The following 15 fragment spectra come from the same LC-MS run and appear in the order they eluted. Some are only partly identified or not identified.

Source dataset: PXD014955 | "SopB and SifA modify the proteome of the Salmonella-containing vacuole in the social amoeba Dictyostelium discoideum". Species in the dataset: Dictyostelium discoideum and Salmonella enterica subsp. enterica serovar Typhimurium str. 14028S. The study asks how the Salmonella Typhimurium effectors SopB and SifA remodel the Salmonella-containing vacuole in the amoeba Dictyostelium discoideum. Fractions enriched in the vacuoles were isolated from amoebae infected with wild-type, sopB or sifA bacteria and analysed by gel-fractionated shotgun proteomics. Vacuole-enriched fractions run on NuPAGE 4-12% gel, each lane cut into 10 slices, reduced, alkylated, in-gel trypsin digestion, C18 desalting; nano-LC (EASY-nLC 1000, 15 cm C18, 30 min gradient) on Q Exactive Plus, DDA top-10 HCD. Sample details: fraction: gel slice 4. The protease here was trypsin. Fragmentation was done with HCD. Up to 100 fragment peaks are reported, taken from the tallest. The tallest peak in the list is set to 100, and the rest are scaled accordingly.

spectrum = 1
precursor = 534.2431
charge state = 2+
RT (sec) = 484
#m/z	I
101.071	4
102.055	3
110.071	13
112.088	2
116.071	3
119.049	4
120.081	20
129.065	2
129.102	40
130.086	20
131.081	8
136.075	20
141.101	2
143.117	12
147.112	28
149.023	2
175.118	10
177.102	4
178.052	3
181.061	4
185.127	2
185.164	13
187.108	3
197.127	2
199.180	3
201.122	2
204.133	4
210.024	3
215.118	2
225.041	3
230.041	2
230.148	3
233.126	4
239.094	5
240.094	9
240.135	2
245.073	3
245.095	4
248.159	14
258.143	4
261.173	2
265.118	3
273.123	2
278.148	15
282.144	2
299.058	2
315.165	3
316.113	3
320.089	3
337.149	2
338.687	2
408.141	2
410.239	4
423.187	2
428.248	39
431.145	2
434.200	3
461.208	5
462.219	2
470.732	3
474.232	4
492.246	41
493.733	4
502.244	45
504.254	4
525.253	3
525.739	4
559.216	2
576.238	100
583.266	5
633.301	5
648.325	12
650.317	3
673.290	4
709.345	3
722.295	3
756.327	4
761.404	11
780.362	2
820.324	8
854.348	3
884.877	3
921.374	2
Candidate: (ac)-RFDDPM(ox)TK
Probability correct: 80%
Matched peaks: {"576.238": "b4+", "502.244": "precursor-CH4SO++", "492.246": "y4+", "129.102": "y1-H2O+", "428.248": "y4-CH4SO+", "147.112": "y1+", "130.086": "y1-NH3+", "120.081": "imm F", "248.159": "y2+", "820.324": "b6+", "461.208": "b3+", "756.327": "b6-CH4SO+", "474.232": "y4-H2O+", "673.290": "b5+", "722.295": "y6+", "230.148": "y2-H2O+", "921.374": "b7+", "559.216": "b4-NH3+", "337.149": "b5++"}

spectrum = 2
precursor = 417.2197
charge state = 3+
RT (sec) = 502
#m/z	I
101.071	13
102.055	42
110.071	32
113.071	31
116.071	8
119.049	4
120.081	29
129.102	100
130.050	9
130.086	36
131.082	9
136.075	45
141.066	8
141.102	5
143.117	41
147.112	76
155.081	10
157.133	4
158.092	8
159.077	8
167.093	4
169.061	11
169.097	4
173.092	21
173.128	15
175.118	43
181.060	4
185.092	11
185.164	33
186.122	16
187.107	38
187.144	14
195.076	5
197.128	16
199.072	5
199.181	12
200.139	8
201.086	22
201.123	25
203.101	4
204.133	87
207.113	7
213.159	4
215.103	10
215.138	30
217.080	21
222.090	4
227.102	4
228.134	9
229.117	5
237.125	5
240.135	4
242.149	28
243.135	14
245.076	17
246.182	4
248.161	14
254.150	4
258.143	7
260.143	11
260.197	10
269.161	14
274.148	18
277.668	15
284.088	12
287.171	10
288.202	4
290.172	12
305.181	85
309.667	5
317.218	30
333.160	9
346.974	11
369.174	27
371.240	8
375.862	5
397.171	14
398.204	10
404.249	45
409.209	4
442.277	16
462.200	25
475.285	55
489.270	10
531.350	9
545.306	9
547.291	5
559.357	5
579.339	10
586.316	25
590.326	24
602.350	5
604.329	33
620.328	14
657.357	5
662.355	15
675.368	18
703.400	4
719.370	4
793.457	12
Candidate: (cam)-M(ox)KEIAEASLGK
Probability correct: 70%
Matched peaks: {"129.102": "y1-H2O+", "204.133": "y2+", "147.112": "y1+", "475.285": "y5+", "404.249": "y4+", "102.055": "imm E", "187.107": "y2-NH3+", "130.086": "y1-NH3+", "604.329": "y6+", "317.218": "y3+", "462.200": "b3+", "586.316": "y6-H2O+", "675.368": "y7+", "186.122": "y2-H2O+", "269.161": "b2-CH4SO+", "398.204": "b3-CH4SO+", "333.160": "b2+", "258.143": "internal SLG", "657.357": "y7-H2O+", "240.135": "internal SLG-H2O"}

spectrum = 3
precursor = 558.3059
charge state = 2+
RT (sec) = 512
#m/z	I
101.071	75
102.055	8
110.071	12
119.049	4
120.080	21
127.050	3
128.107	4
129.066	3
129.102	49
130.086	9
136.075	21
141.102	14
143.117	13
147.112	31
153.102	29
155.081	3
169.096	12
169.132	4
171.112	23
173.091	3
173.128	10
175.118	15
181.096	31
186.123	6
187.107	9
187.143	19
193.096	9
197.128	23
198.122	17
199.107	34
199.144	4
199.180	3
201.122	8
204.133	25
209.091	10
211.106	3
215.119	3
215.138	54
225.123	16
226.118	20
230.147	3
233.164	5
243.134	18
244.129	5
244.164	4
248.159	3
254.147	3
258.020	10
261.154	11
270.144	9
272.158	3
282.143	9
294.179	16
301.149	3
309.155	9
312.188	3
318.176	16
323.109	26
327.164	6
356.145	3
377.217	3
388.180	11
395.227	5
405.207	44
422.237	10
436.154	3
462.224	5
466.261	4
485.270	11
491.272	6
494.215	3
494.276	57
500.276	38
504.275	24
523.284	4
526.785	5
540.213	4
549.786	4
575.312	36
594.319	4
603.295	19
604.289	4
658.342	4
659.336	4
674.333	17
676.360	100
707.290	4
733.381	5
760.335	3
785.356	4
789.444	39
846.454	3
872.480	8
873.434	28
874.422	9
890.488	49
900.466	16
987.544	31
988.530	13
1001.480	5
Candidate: (cam)-APTITAVSNGK
Probability correct: 85%
Error: -0.9 ppm; Intensity explained: 65%; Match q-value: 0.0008
Matched peaks: {"676.360": "y7+", "101.071": "a1+", "494.276": "y10++", "215.138": "internal TI", "129.102": "y1-H2O+", "890.488": "y9+", "405.207": "y4+", "789.444": "y8+", "575.312": "y6+", "199.107": "internal PT", "181.096": "internal PT-H2O", "987.544": "y10+", "147.112": "y1+", "204.133": "y2+", "504.275": "y5+", "171.112": "internal AV", "197.128": "internal TI-H2O", "226.118": "b2+", "187.143": "internal TI-CO", "198.122": "a2+", "318.176": "y3+", "294.179": "internal PTI-H2O", "143.117": "internal AV-CO", "388.180": "y4-NH3+", "485.270": "y10-H2O++", "422.237": "b4-H2O+", "130.086": "y1-NH3+", "309.155": "b3-H2O+", "187.107": "y2-NH3+", "872.480": "y9-H2O+", "327.164": "b3+", "186.123": "y2-H2O+", "395.227": "y8++", "244.129": "y5-NH3++", "549.786": "precursor-NH3++", "594.319": "b6-H2O+", "659.336": "y7-NH3+", "523.284": "b5-H2O+", "155.081": "internal TA-H2O", "254.147": "internal TAV-H2O", "301.149": "y3-NH3+", "129.066": "b1+", "173.091": "internal TA", "312.188": "internal PTI", "272.158": "internal TAV"}

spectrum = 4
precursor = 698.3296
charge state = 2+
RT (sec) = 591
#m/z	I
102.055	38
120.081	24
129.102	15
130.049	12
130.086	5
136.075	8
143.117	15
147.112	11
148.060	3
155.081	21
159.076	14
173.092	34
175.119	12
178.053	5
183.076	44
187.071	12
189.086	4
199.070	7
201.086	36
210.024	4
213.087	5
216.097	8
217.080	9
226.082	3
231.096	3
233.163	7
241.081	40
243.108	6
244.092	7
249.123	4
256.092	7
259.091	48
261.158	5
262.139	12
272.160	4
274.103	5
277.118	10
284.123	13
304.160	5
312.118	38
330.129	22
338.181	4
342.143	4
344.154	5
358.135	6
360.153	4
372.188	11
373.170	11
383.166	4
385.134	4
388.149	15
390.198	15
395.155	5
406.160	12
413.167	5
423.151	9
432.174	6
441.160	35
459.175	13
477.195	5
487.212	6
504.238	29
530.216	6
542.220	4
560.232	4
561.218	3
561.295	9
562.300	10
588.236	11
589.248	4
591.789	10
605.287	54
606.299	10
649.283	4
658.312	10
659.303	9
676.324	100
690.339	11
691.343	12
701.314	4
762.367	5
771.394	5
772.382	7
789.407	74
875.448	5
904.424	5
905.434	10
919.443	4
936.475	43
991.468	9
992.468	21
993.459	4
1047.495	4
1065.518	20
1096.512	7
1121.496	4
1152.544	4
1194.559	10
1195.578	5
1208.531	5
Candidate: EAEEFLATNQDK at M+1
Probability correct: 99%
Intensity explained: 70%; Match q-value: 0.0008
Matched peaks: {"676.324": "y6+", "789.407": "y7+", "605.287": "y5+", "259.091": "internal EE", "183.076": "b2-H2O+", "936.475": "y8+", "241.081": "internal EE-H2O", "102.055": "a1+", "312.118": "b3-H2O+", "201.086": "b2+", "441.160": "b4-H2O+", "173.092": "a2+", "504.238": "y4+", "120.081": "imm F", "330.129": "b3+", "1065.518": "y9+", "390.198": "y3+", "129.102": "y1-H2O+", "388.149": "internal EEF-H2O", "459.175": "b4+", "406.160": "internal EEF", "262.139": "y2+", "372.188": "y3-H2O+", "147.112": "y1+", "373.170": "y3-NH3+", "277.118": "internal EF", "1194.559": "y10+", "658.312": "y6-H2O+", "659.303": "y6-NH3+", "216.097": "internal TN", "233.163": "internal FL-CO", "244.092": "internal QD", "772.382": "y7-NH3+", "243.108": "internal NQ", "487.212": "y4-NH3+", "358.135": "internal NQD", "261.158": "internal FL", "477.195": "internal AEEF", "130.086": "y1-NH3+", "771.394": "y7-H2O+", "344.154": "internal TNQ", "249.123": "internal EF-CO", "701.314": "b6-H2O+", "919.443": "y8-NH3+", "231.096": "internal EE-CO"}

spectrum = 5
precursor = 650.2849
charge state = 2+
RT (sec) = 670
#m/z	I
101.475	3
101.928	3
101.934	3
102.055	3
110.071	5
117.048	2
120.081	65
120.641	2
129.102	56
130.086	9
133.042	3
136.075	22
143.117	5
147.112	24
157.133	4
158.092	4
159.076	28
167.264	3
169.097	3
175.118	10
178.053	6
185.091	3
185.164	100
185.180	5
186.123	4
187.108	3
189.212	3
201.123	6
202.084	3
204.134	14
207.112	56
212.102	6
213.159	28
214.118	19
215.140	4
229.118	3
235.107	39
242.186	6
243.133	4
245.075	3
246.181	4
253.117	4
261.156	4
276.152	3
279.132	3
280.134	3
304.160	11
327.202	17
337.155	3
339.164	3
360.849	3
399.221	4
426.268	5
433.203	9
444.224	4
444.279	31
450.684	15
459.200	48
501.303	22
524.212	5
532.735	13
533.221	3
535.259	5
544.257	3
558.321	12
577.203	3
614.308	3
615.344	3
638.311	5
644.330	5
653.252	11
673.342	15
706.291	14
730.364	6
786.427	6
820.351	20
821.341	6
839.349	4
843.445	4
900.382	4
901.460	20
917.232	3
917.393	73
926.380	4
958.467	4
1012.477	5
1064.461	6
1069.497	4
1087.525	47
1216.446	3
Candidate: SFFPNGTDEER at M+1
Probability correct: 99%
Intensity explained: 34%; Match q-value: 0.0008
Matched peaks: {"917.393": "y8+", "120.081": "imm F", "207.112": "a2+", "459.200": "y8++", "235.107": "b2+", "450.684": "y8-NH3++", "706.291": "y6+", "532.735": "y9++", "304.160": "y2+", "175.118": "y1+", "433.203": "y3+", "1064.461": "y9+", "158.092": "y1-NH3+", "102.055": "imm E"}

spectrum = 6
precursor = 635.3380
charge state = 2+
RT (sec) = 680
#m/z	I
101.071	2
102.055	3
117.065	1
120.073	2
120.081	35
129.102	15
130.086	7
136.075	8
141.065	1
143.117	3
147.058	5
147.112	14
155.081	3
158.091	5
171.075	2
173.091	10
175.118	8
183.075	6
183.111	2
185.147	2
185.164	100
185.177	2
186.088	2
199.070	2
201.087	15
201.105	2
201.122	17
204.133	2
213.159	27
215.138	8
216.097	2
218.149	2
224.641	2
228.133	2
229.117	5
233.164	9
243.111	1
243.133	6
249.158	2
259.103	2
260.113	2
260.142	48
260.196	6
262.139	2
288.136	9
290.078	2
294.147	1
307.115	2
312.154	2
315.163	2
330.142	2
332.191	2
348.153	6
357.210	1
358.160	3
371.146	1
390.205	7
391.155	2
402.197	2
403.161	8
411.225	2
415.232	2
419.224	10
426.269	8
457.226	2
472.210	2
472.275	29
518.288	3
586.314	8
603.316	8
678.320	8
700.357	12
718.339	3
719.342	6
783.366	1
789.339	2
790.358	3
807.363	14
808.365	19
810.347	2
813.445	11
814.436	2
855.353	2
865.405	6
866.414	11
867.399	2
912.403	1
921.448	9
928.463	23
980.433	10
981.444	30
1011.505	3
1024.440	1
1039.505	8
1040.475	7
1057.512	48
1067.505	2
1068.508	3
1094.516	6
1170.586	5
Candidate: VIEDLNNPS(fo)LK
Probability correct: 90%
Error: +0.2 ppm; Intensity explained: 42%; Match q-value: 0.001
Matched peaks: {"185.164": "a2+", "1057.512": "y9+", "472.275": "y4+", "213.159": "b2+", "928.463": "y8+", "129.102": "y1-H2O+", "147.112": "y1+", "700.357": "y6+", "813.445": "y7+", "1039.505": "y9-H2O+", "586.314": "y5+", "1040.475": "y9-NH3+", "130.086": "y1-NH3+", "260.196": "y2+", "1170.586": "y10+", "102.055": "imm E", "358.160": "internal IED", "457.226": "b4+", "357.210": "y3-H2O+"}

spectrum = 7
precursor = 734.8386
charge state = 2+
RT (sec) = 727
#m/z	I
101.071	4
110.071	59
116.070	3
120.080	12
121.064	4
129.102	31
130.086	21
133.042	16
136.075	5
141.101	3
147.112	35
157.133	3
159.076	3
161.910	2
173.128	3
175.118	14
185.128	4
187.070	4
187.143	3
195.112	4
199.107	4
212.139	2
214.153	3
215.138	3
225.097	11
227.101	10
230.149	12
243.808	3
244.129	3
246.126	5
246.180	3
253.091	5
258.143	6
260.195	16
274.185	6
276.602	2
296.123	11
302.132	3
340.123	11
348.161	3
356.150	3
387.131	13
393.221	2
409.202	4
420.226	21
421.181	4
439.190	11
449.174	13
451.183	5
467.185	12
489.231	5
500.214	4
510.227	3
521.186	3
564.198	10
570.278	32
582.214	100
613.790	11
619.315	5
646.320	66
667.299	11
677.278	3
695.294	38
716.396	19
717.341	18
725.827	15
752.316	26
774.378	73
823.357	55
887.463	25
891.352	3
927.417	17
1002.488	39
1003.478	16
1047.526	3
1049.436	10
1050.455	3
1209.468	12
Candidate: (fo)-VDSHDIGAPEC(cam)IK
Probability correct: 90%
Error: -2.5 ppm; Intensity explained: 77%; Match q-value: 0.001
Matched peaks: {"582.214": "b5+", "774.378": "y7+", "646.320": "y5+", "110.071": "imm H", "823.357": "b8+", "1002.488": "y9+", "695.294": "b6+", "147.112": "y1+", "570.278": "y10++", "129.102": "y1-H2O+", "752.316": "b7+", "887.463": "y8+", "420.226": "y3+", "130.086": "y1-NH3+", "260.195": "y2+", "133.042": "imm C(cam)", "725.827": "precursor-H2O++", "449.174": "b4-H2O+", "387.131": "internal PEC(cam)", "467.185": "b4+", "1209.468": "b11+", "225.097": "internal SH", "340.123": "internal DSH", "613.790": "y11++", "667.299": "a6+", "439.190": "a4+", "227.101": "internal PE", "1049.436": "b10+", "564.198": "b5-H2O+", "253.091": "internal HD", "199.107": "internal PE-CO", "500.214": "internal PEC(cam)I", "677.278": "b6-H2O+", "302.132": "a3+"}

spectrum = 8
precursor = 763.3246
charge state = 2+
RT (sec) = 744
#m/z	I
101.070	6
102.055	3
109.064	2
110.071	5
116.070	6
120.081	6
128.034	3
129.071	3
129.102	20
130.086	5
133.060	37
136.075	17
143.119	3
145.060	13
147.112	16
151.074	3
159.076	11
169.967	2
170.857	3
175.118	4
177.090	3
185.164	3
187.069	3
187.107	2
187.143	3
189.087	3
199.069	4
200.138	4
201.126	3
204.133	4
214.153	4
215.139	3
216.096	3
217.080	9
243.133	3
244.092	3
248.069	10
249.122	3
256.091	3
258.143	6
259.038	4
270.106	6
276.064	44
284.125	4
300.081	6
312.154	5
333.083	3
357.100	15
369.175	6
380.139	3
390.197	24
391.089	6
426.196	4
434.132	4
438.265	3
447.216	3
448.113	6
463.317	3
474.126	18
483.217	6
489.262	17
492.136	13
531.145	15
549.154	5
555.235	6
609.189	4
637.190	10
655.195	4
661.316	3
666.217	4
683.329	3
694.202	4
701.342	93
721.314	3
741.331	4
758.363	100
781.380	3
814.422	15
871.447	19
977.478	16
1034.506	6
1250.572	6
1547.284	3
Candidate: DC(cam)DTYIPD(cam)VNEK
Probability correct: 75%
Matched peaks: {"758.363": "y6+", "276.064": "b2+", "390.197": "y3+", "129.102": "y1-H2O+", "871.447": "y7+", "474.126": "b4-H2O+", "136.075": "imm Y", "489.262": "y4+", "147.112": "y1+", "492.136": "b4+", "248.069": "a2+", "637.190": "b5-H2O+", "217.080": "internal DT", "258.143": "y2-H2O+", "483.217": "internal PD(cam)VN", "1034.506": "y8+", "1250.572": "y10+", "391.089": "b3+", "270.106": "internal PD(cam)", "369.175": "internal PD(cam)V", "130.086": "y1-NH3+", "655.195": "b5+", "741.331": "y6-NH3+", "199.069": "internal DT-H2O", "102.055": "imm E", "244.092": "internal NE", "661.316": "y5+", "189.087": "internal DT-CO", "216.096": "internal NE-CO"}

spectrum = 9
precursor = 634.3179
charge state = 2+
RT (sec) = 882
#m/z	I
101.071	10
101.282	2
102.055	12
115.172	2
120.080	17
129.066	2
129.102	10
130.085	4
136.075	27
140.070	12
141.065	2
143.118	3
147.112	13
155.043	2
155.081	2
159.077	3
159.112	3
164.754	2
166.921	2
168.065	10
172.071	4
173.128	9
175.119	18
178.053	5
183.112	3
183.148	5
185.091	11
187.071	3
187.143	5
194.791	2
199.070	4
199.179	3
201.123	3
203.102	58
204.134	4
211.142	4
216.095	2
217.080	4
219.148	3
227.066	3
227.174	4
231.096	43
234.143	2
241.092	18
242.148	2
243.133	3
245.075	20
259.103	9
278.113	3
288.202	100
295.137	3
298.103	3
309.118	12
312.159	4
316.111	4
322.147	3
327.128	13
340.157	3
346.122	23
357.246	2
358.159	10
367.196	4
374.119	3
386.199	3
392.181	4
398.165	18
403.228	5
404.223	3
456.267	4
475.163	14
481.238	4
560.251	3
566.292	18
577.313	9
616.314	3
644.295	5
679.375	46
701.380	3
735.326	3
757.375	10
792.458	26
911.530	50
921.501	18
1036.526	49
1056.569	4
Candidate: TEDEILYDIR at M+1
Probability correct: 99%
Intensity explained: 58%; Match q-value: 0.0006
Matched peaks: {"288.202": "y2+", "203.102": "a2+", "1036.526": "y8+", "679.375": "y5+", "231.096": "b2+", "136.075": "imm Y", "792.458": "y6+", "346.122": "b3+", "245.075": "internal ED", "921.501": "y7+", "175.119": "y1+", "566.292": "y4+", "475.163": "b4+", "102.055": "imm E", "358.159": "internal DEI", "403.228": "y3+", "227.174": "internal IL", "217.080": "internal ED-CO", "392.181": "internal LYD", "243.133": "internal EI", "374.119": "internal EDE", "227.066": "internal ED-H2O", "199.179": "internal IL-CO", "386.199": "y3-NH3+"}

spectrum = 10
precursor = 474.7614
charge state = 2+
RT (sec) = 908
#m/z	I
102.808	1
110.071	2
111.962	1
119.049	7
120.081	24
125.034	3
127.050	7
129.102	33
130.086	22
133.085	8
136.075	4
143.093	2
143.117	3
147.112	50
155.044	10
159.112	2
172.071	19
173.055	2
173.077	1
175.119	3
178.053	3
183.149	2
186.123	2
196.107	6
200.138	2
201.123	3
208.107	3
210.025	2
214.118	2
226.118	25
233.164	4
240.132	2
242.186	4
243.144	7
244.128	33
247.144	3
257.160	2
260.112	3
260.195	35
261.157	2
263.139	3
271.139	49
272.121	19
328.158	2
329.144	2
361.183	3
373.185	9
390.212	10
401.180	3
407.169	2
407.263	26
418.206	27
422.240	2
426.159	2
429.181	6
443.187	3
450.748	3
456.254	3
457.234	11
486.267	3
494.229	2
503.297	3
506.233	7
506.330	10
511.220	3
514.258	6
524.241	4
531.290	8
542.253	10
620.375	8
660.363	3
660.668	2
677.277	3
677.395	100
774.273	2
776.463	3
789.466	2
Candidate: (fo)-SGVGNVFIK
Probability correct: 80%
Other contenders: S(fo)GVGNVFIK - 10%
Matched peaks, taking the likeliest candidate: {"677.395": "y6+", "147.112": "y1+", "271.139": "internal VGN", "260.195": "y2+", "244.128": "a3+", "129.102": "y1-H2O+", "418.206": "internal GNVF", "407.263": "y3+", "120.081": "imm F", "130.086": "y1-NH3+", "272.121": "b3+", "172.071": "internal GN", "155.044": "b2-H2O+", "542.253": "b6+", "506.330": "y4+", "620.375": "y5+", "514.258": "a6+", "524.241": "b6-H2O+", "242.186": "y2-H2O+", "233.164": "internal FI-CO", "776.463": "y7+", "443.187": "b5+", "361.183": "internal NVF", "247.144": "internal VF", "660.363": "y6-NH3+", "261.157": "internal FI", "214.118": "internal NV", "186.123": "internal NV-CO", "329.144": "b4+", "328.158": "internal GVGN", "173.055": "b2+", "426.159": "b5-NH3+"}

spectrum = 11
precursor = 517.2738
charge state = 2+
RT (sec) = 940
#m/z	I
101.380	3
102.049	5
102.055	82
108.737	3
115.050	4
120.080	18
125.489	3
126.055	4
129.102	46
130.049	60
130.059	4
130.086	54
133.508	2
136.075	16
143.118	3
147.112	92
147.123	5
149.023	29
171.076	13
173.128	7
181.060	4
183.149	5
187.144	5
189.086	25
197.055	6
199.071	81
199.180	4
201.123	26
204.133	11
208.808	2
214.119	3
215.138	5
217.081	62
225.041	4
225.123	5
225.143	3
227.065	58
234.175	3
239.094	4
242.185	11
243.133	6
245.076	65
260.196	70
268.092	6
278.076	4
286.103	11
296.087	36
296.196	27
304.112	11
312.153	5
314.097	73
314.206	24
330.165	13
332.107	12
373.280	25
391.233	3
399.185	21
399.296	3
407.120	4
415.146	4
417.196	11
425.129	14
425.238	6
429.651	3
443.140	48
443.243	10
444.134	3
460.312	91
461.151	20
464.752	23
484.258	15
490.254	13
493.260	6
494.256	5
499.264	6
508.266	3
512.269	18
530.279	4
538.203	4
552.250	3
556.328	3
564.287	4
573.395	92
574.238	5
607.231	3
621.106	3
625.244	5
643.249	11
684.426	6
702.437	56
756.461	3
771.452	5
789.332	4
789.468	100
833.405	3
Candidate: (fo)-SESEISLLK
Probability correct: 90%
Error: -0.8 ppm; Intensity explained: 68%; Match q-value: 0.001
Matched peaks: {"789.468": "y7+", "147.112": "y1+", "573.395": "y5+", "460.312": "y4+", "102.055": "imm E", "314.097": "b3-H2O+", "260.196": "y2+", "245.076": "b2+", "217.081": "a2+", "227.065": "b2-H2O+", "702.437": "y6+", "130.086": "y1-NH3+", "443.140": "b4-H2O+", "129.102": "y1-H2O+", "296.196": "internal ISL-H2O", "201.123": "internal IS", "373.280": "y3+", "314.206": "internal ISL", "461.151": "b4+", "330.165": "internal SEI", "332.107": "b3+", "417.196": "internal SEIS", "242.185": "y2-H2O+", "643.249": "b6-H2O+", "304.112": "a3+", "173.128": "internal IS-CO", "684.426": "y6-H2O+", "243.133": "internal EI", "225.123": "internal EI-H2O", "771.452": "y7-H2O+", "215.138": "internal EI-CO", "312.153": "internal SEI-H2O", "574.238": "b5+", "508.266": "precursor-H2O++"}

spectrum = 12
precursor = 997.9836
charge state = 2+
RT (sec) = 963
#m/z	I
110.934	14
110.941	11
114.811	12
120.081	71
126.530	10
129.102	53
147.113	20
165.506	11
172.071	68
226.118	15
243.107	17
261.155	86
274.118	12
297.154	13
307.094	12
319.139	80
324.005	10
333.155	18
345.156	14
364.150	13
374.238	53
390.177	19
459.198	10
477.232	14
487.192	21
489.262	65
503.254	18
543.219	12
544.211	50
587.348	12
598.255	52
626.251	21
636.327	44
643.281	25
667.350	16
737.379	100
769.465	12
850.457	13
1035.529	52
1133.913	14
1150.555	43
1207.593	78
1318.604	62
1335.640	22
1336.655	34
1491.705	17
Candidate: GNFANGVQGN(deam)GQITFDINK
Probability correct: 98%
Error: +1.6 ppm; Intensity explained: 79%; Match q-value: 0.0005
Matched peaks: {"737.379": "y6+", "261.155": "y2+", "319.139": "b3+", "1207.593": "y11+", "120.081": "imm F", "172.071": "b2+", "489.262": "y4+", "1318.604": "y12-NH3+", "129.102": "y1-H2O+", "374.238": "y3+", "1035.529": "y9+", "544.211": "b6-NH3+", "636.327": "y5+", "1150.555": "y10+", "1336.655": "y12+ isotope", "643.281": "b7-NH3+", "1335.640": "y12+", "487.192": "b5-NH3+", "147.113": "y1+", "390.177": "b4+", "333.155": "internal NFA", "243.107": "internal ANG", "477.232": "internal ITFD", "850.457": "y7+", "364.150": "internal TFD", "543.219": "b6-H2O+"}

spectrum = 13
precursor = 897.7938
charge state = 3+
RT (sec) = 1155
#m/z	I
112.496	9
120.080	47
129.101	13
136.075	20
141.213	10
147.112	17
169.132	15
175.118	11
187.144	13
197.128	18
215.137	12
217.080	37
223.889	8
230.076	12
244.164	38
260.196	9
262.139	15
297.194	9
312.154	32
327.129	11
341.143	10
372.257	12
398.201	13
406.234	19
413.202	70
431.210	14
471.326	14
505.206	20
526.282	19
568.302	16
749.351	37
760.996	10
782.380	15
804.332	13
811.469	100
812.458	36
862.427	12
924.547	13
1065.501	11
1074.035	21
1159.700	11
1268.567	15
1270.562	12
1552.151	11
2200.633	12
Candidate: DTLTIFNEGQQYQLDIPQDVKPK at M+1
Probability correct: 90%
Intensity explained: 62%; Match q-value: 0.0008
Matched peaks: {"811.469": "y7+", "413.202": "b4-H2O+", "120.080": "imm F", "244.164": "y2+", "217.080": "b2+", "312.154": "b3-H2O+", "1074.035": "y18++", "136.075": "imm Y", "406.234": "y7++", "526.282": "b5-H2O+", "197.128": "internal TL-H2O", "147.112": "y1+", "568.302": "internal PQDVK", "471.326": "y4+", "431.210": "b4+", "187.144": "internal TL-CO", "129.101": "y1-H2O+", "924.547": "y8+", "215.137": "internal TL", "372.257": "y3+", "341.143": "internal PQD"}

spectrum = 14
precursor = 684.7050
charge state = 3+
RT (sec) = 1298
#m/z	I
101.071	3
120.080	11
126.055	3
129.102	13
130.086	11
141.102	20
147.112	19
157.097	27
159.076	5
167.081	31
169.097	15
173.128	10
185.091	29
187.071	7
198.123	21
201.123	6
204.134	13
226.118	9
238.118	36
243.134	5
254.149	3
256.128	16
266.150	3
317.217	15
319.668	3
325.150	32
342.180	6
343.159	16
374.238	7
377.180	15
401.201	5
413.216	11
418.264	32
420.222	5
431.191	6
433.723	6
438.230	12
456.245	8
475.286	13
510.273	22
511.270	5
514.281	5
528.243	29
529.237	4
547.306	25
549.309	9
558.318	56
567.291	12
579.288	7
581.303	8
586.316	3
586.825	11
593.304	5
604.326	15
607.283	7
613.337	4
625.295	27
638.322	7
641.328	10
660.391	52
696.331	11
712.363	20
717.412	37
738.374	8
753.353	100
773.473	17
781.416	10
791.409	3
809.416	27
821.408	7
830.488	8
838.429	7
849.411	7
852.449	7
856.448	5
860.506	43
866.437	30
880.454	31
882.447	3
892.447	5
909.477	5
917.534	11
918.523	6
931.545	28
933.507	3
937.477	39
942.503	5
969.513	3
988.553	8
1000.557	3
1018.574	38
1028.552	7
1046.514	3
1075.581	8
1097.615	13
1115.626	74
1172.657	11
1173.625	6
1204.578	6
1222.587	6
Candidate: unassigned

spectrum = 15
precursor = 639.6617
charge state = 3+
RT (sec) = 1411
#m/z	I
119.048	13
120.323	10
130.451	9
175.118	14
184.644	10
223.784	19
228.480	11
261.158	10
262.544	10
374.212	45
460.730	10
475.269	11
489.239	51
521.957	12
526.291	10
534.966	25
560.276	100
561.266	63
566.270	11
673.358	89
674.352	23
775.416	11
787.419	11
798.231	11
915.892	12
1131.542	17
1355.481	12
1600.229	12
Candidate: SPLN(deam)LFDTANGLIADAQR
Probability correct: 45%
Other contenders: SPLNLFDTAN(deam)GLIADAQR - 35%
Matched peaks, taking the likeliest candidate: {"560.276": "y5+", "673.358": "b6+", "489.239": "y4+", "374.212": "y3+", "1131.542": "b11+", "175.118": "y1+", "526.291": "b5+", "261.158": "internal LF"}